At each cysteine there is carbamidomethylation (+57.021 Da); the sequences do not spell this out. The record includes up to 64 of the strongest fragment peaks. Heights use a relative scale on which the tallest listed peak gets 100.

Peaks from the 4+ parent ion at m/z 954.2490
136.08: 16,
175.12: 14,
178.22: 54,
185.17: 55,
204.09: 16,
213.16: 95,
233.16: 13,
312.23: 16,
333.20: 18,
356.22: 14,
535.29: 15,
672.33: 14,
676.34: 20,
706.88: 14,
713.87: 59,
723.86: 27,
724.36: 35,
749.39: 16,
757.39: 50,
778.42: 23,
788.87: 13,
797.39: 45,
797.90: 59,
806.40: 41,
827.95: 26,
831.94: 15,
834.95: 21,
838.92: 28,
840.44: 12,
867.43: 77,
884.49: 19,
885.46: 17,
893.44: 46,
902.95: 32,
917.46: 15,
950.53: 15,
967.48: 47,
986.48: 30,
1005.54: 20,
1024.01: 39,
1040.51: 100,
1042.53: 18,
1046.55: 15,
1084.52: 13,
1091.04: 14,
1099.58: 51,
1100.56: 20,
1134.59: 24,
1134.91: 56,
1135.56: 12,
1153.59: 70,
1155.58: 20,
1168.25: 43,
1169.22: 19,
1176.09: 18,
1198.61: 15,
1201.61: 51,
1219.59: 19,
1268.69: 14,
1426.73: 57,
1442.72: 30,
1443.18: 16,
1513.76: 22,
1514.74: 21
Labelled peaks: 175.12 = y1+ | 986.48 = y8+ | 1099.58 = y9+ | 1198.61 = y10+ | 1426.73 = y12+ | 713.87 = y12++ | 1513.76 = y13+ | 757.39 = y13++ | 838.92 = y14++ | 867.43 = y15++ | 902.95 = y16++ | 967.48 = y17++ | 1024.01 = y18++ | 1201.61 = y21++ | 1168.25 = y33+++ | 213.16 = b2+ | 312.23 = b3+ | 706.88 = b15++ | 827.95 = b17++ | 884.49 = b18++ | 1005.54 = b20++ | 185.17 = a2+ | 356.22 = internal LEL | 136.08 = imm(Y)
Sequence: VLVTGGAGYIGSHTVLELLEAGYSPMVIDNFHNAIR
Conf.: highly likely, 90%
Modifications: none
Calculated monoisotopic mass: 3812.9560 Da
Intensity explained: 46%
Bond coverage: 15 of 35
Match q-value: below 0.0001
Neutral mass: 3812.967 Da
Order not shown by the fragments: V1-L2, T4-V15, L16-E17, P25-M26, D29-I35

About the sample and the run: Digest: trypsin. Instrument and fragmentation method: Orbitrap Fusion Lumos, HCD.